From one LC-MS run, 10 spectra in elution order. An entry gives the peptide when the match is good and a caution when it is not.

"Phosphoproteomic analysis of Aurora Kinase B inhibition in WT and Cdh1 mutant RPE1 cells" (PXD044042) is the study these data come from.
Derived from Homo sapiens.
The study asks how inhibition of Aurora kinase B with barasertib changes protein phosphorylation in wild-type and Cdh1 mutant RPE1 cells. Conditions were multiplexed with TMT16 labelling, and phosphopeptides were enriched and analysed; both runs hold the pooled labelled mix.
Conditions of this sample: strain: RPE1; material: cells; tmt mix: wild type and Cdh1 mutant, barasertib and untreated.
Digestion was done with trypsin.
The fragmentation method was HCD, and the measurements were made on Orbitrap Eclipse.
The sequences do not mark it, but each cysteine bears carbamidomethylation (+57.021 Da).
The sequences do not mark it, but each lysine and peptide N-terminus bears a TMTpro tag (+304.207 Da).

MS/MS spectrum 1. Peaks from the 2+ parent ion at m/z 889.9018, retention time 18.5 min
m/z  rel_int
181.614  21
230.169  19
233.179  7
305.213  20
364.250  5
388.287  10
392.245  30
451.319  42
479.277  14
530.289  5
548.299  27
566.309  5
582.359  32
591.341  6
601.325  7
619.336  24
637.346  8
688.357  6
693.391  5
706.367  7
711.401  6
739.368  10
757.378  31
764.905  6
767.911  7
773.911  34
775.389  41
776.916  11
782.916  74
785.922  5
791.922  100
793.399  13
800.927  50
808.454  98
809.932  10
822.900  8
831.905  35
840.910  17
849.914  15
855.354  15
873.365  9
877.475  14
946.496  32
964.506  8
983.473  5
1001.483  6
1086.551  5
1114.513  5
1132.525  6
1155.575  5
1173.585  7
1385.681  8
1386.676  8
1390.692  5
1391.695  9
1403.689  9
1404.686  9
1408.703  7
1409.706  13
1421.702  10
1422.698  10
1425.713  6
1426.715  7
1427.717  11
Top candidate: SSSAS[+79.9663]S[+79.9663]PEMK
Confidence in the match: 90%
Could also be: SSS[+79.9663]ASS[+79.9663]PEMK - 5%
Modified residues: phosphorylation on S5 and phosphorylation on S6; Measured neutral mass: 1777.789 Da; Residues the ladder does not order: none
Annotated peaks (top candidate):
y4: 808.454
y1: 451.319
y2: 582.359
b1: 392.245
b3-18: 548.299
b4-18: 619.336
tag ion: 305.213
precursor-98^2: 840.910
b2: 479.277
y5-98: 877.475
b6-98: 873.365
b4: 637.346
b5-98: 706.367
y3: 711.401
a1: 364.250
b3: 566.309
y3-18: 693.391

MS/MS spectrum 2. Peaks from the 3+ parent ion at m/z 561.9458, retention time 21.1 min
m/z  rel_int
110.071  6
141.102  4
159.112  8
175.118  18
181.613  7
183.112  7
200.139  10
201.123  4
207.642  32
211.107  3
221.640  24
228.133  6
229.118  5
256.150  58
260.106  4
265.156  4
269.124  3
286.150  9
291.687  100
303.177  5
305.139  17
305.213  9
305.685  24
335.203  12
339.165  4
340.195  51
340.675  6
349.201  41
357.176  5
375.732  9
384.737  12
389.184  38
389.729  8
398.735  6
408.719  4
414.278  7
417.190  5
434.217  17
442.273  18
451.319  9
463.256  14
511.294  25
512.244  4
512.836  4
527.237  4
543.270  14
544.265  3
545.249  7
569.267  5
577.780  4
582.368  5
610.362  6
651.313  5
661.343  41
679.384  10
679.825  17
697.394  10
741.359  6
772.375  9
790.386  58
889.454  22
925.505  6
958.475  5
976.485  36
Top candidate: HS[+79.9663]VSVEVQMQR
Confidence in the match: 99%
Could also be: nothing close
Modified residues: phosphorylation on S2; Measured neutral mass: 1682.816 Da; Residues the ladder does not order: V7-Q8
Annotated peaks:
b2-98^2: 256.150
y6: 790.386
y5: 661.343
b4-98^2: 349.201
b4-18^2: 389.184
y8: 976.485
b2-98: 511.294
b1^2: 221.640
b3-98^2: 305.685
y7: 889.454
b1: 442.273
y1: 175.118
y3: 434.217
b2^2: 305.139
b6-98^2: 463.256
b4-98: 697.394
internal-VQ-28: 200.139
y2-17: 286.150
y6-18: 772.375
tag ion: 305.213
y4-17: 545.249
a1: 414.278
b3-98: 610.362
internal-VQ: 228.133
b6-98: 925.505
b5-98^2: 398.735
immonium H: 110.071
y8-18: 958.475
internal-VE: 229.118
internal-EVQ: 357.176
y3-17: 417.190
y2: 303.177
internal-VE-28: 201.123
internal-EVQ-18: 339.165
b6^2: 512.244
internal-QM: 260.106
internal-VE-18: 211.107
y4-18: 544.265

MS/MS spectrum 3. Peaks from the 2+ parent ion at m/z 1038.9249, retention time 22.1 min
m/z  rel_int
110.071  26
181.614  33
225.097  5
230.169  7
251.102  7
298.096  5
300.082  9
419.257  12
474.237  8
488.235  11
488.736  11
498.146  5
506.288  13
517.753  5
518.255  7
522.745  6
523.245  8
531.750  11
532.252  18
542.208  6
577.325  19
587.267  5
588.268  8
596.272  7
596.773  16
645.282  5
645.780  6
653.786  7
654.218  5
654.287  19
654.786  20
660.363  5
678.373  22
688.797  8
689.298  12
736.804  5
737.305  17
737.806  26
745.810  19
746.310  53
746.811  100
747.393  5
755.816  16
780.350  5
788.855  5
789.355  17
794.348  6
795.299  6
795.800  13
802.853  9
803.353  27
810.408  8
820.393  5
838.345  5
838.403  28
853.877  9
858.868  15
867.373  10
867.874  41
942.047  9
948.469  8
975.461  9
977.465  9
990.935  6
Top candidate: NSATCHSEDS[+79.9663]DLEID
Confidence in the match: 90%
Could also be: NSATCHS[+79.9663]EDSDLEID - 5%
Modified residues: phosphorylation on S10; Measured neutral mass: 2075.835 Da; Residues the ladder does not order: S10-D15
Annotated peaks (top candidate):
b5: 838.403
immonium H: 110.071
b4: 678.373
b11-98^2: 745.810
b3: 577.325
b2: 506.288
b1: 419.257
b7^2: 531.750
b6: 975.461
a5: 810.408
b9^2: 653.786
b8^2: 596.272
b7-18^2: 522.745
b4-18: 660.363
b8-18^2: 587.267
b5-18: 820.393

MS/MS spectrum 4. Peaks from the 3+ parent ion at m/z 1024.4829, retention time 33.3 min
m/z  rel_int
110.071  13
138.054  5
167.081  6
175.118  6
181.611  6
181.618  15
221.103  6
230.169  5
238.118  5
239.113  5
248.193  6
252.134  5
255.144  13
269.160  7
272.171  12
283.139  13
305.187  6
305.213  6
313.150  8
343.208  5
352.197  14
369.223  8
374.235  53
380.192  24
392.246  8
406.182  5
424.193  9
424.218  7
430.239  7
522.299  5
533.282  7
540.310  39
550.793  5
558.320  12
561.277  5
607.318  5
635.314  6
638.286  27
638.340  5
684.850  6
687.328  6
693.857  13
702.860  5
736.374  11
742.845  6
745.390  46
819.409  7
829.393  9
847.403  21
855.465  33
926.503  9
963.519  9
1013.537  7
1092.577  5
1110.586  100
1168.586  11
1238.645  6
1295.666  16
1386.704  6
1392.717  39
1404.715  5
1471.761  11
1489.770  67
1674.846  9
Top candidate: S[+79.9663]PS[+79.9663]PPTQHTGQPPGQPSAPSQLSAPR
Confidence in the match: 35%
Could also be: S[+79.9663]PSPPT[+79.9663]QHTGQPPGQPSAPSQLSAPR - 30%; S[+79.9663]PSPPTQHT[+79.9663]GQPPGQPSAPSQLSAPR - 25%; SPS[+79.9663]PPTQHT[+79.9663]GQPPGQPSAPSQLSAPR - 5%
Measured neutral mass: 3070.427 Da
Annotated peaks (top candidate):
y11: 1110.586
y15: 1489.770
y15^2: 745.390
y14: 1392.717
y8: 855.465
b3-98: 638.286
internal-GQPP: 380.192
y13: 1295.666
internal-GQP: 283.139
immonium H: 110.071
y2-17: 255.144
y2: 272.171
y23^2: 1168.586
y15-18: 1471.761
internal-QHTG: 424.193
y17: 1674.846
y9: 926.503
internal-QPS: 313.150
internal-PPTQ: 424.218
y4: 430.239
y10: 1013.537
b11-98^2: 742.845
tag ion: 305.213
internal-HT-18: 221.103
y1: 175.118
y12: 1238.645
y11-18: 1092.577
internal-PPTQH: 561.277
internal-PPG: 252.134
internal-HT: 239.113
y3: 343.208

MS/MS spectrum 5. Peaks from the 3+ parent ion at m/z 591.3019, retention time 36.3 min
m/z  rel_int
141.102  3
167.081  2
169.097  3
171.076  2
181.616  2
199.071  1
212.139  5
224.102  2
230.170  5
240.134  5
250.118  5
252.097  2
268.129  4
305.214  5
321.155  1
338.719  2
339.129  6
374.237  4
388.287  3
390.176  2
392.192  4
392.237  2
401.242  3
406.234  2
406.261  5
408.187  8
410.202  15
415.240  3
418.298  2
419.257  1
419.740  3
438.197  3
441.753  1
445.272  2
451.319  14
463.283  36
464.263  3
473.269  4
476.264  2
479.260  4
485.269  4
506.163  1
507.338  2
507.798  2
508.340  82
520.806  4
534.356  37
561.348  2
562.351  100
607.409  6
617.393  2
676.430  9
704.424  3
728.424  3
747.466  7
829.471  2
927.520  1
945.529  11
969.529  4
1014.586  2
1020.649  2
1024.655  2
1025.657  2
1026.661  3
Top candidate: TGVPS[+79.9663]TAS[+79.9663]VGK
Confidence in the match: 85%
Could also be: TGVPST[+79.9663]AS[+79.9663]VGK - 15%
Modified residues: phosphorylation on S5 and phosphorylation on S8; Measured neutral mass: 1770.884 Da; Residues the ladder does not order: P4-S8
Annotated peaks (top candidate):
b3: 562.351
y2: 508.340
a3: 534.356
b2: 463.283
y1: 451.319
y4-98: 676.430
y5-98: 747.466
y3: 607.409
tag ion: 305.214
b1: 406.261
y5-98^2: 374.237
b5-98: 728.424
b2-18: 445.272
y4-98^2: 338.719
b6-98: 829.471

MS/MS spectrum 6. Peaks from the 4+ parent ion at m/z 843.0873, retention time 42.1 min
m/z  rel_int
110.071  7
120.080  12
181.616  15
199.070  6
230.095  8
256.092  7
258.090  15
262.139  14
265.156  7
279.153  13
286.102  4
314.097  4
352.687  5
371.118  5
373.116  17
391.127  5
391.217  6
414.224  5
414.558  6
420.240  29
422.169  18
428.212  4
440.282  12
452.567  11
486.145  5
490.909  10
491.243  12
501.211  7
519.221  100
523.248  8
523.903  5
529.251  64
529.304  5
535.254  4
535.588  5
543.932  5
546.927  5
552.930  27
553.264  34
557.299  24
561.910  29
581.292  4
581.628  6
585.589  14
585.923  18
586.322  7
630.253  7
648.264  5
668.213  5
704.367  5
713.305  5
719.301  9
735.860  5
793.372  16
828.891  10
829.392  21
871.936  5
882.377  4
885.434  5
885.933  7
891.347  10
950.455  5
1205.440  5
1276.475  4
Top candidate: DHFYS[+79.9663]DDDAIEADS[+79.9663]EGDAEPCDK
Confidence in the match: 35%
Could also be: DHFY[+79.9663]SDDDAIEADS[+79.9663]EGDAEPCDK - 15%; DHFY[+79.9663]S[+79.9663]DDDAIEADSEGDAEPCDK - 10%
Measured neutral mass: 3368.320 Da
Annotated peaks (top candidate):
b1: 420.240
b2: 557.299
b2^2: 279.153
immonium F: 120.080
immonium H: 110.071
b3: 704.367
b3^2: 352.687
a2: 529.304

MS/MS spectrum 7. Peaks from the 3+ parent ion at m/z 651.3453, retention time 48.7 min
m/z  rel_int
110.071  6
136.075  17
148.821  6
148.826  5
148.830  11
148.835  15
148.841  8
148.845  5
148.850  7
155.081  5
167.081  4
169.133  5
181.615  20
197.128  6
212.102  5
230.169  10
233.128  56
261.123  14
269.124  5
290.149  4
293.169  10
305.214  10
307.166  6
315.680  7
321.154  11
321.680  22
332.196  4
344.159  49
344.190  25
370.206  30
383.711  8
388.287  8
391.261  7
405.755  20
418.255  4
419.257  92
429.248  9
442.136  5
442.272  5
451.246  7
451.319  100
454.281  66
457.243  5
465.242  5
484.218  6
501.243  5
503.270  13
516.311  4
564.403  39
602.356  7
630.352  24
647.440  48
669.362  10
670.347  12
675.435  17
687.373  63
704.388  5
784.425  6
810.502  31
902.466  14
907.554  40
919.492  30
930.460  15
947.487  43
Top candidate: NPNGPYPYT[+79.9663]LK
Confidence in the match: 99%
Could also be: nothing close
Modified residues: phosphorylation on T9; Measured neutral mass: 1951.014 Da; Residues the ladder does not order: P7-T9
Annotated peaks:
y1: 451.319
b1: 419.257
y5-98^2: 454.281
b4: 687.373
internal-PY-28: 233.128
y3-98: 647.440
b6: 947.487
y5-98: 907.554
y2: 564.403
y4-98: 810.502
a6: 919.492
b3: 630.352
y4-98^2: 405.755
immonium Y: 136.075
b6-17: 930.460
internal-PY: 261.123
y5^2: 503.270
b4-17: 670.347
tag ion: 305.214
b4-18: 669.362
a3: 602.356
a1: 391.261
b5: 784.425
internal-PYT[+79.9663]: 442.136
internal-PNG: 269.124
internal-GP: 155.081
internal-PN: 212.102
b2: 516.311

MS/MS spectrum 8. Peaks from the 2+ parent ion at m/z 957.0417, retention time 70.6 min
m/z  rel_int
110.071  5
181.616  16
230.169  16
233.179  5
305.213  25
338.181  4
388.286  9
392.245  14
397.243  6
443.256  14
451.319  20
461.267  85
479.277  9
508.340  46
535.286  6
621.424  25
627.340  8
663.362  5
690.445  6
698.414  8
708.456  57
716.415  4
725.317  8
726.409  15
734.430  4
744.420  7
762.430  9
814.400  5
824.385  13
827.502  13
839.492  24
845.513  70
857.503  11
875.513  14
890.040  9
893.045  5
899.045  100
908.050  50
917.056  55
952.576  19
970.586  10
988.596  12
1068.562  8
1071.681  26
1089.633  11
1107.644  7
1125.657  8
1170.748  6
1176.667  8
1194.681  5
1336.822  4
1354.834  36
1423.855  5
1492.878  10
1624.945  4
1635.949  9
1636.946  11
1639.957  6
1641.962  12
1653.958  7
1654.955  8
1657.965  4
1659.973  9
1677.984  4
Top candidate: SS[+79.9663]PSVLIHSLGK
Confidence in the match: 99%
Could also be: nothing close
Modified residues: phosphorylation on S2; Measured neutral mass: 1912.069 Da; Residues the ladder does not order: P3-S4
Annotated peaks:
b2-98: 461.267
y5: 845.513
y4: 708.456
precursor-98^2: 908.050
y2: 508.340
y10: 1354.834
y7: 1071.681
y3: 621.424
tag ion: 305.213
y1: 451.319
b1: 392.245
b5-18: 824.385
y5-18: 827.502
b6-98: 857.503
b7-98: 970.586
b4-18: 725.317
b7: 1068.562
b5-98: 744.420
b8-98: 1107.644
internal-PSVL: 397.243
y8: 1170.748
y4-18: 690.445
immonium H: 110.071
b9-98: 1194.681
y11-98: 1423.855
internal-IHS: 338.181
y10-18: 1336.822

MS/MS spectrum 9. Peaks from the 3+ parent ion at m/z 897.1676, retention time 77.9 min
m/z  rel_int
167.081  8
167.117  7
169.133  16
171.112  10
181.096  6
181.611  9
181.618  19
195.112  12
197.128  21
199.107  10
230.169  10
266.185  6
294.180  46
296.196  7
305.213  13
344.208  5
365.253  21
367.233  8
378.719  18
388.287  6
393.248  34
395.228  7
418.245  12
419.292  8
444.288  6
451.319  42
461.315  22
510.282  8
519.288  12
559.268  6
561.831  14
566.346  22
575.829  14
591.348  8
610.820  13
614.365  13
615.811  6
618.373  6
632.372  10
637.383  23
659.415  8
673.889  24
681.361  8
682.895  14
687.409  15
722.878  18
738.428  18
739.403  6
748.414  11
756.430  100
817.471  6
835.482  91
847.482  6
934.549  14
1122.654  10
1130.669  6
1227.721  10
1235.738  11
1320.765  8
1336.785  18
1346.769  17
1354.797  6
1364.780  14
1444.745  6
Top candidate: RPES[+79.9663]PPSILTPPVVPTADK
Confidence in the match: 98%
Could also be: nothing close
Modified residues: phosphorylation on S4; Measured neutral mass: 2688.481 Da; Residues the ladder does not order: P2-E3, S4-L9, P12-V13
Annotated peaks:
b4-98: 756.430
y5: 835.482
internal-PPV: 294.180
y1: 451.319
internal-PPVV: 393.248
y3: 637.383
b1: 461.315
y2: 566.346
internal-PV: 197.128
b10-18^2: 722.878
y4: 738.428
b4-98^2: 378.719
internal-PV-28: 169.133
b3: 687.409
b10-98: 1364.780
b10-98^2: 682.895
b8-98^2: 575.829
y6: 934.549
y9^2: 614.365
tag ion: 305.213
b7-98^2: 519.288
internal-PP: 195.112
y5^2: 418.245
internal-TP-28: 171.112
y9: 1227.721
b9-98^2: 632.372
internal-TP: 199.107
internal-PPVVPT: 591.348
a3: 659.415
b9^2: 681.361
internal-PVV: 296.196
internal-PPSI: 395.228
internal-PP-28: 167.117
b10-18: 1444.745
y8: 1130.669
b8-18^2: 615.811
b7-18^2: 559.268
y5-18: 817.471
internal-TP-18: 181.096
b3^2: 344.208

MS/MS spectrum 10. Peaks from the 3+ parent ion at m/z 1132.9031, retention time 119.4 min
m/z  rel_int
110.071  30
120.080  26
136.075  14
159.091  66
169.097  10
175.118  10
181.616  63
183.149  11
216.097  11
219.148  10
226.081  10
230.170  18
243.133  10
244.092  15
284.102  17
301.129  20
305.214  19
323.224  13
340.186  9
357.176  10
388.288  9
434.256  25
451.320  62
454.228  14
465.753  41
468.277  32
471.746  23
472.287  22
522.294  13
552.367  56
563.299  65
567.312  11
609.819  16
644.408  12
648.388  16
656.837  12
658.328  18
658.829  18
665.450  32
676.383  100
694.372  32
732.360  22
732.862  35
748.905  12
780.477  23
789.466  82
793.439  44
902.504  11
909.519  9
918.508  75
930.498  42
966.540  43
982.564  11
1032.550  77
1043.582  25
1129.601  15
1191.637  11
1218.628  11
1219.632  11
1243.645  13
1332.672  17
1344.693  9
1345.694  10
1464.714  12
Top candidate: EEILENWNMFVGSQATNYGEDLTK
Confidence in the match: 99%
Could also be: nothing close
Modified residues: only the fixed ones; Measured neutral mass: 3395.687 Da; Residues the ladder does not order: M9-A15
Annotated peaks:
b3: 676.383
b4: 789.466
b6: 1032.550
b5: 918.508
immonium W: 159.091
b2: 563.299
y1: 451.320
y2: 552.367
y6: 966.540
y3: 665.450
immonium F: 120.080
b1: 434.256
y4: 780.477
internal-NW: 301.129
tag ion: 305.214
b8: 1332.672
a3: 648.388
y7: 1129.601
internal-EN: 244.092
immonium Y: 136.075
y8: 1243.645
internal-SQ: 216.097
b7 isotope: 1219.632
b7: 1218.628
internal-EN-18: 226.081
internal-LEN: 357.176
internal-EI: 243.133
y9 isotope: 1345.694
y5: 909.519
y9: 1344.693